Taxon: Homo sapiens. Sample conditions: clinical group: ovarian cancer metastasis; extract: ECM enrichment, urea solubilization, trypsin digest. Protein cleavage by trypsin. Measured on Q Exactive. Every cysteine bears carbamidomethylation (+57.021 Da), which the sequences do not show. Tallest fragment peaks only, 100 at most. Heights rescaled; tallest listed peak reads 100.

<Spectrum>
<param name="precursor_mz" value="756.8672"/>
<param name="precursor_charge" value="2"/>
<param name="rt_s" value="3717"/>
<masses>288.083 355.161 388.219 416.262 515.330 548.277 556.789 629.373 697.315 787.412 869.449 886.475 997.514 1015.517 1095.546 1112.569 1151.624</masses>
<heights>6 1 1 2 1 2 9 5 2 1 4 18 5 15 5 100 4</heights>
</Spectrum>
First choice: DGDLPEQENVLQR
Match probability: 99%
Monoisotopic mass: 1511.7216 Da
Matched intensity: 97%
Bonds covered: 7 of 12
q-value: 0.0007
Protein's organism: Homo sapiens
Observed mass: 1511.720 Da
Specificity: one end was not made by the enzyme
Residues whose order the peaks leave open: D1-D3, Q7-E8, L11-R13
What each peak is: 288.08 b3+, 355.16 internal PEQ, 416.26 y3+, 515.33 y4+, 548.28 y9-NH3++, 556.79 y9++, 629.37 y5+, 697.32 internal PEQENV, 869.45 y7-NH3+, 886.48 y7+, 997.51 y8-H2O+, 1015.52 y8+, 1095.55 y9-NH3+, 1112.57 y9+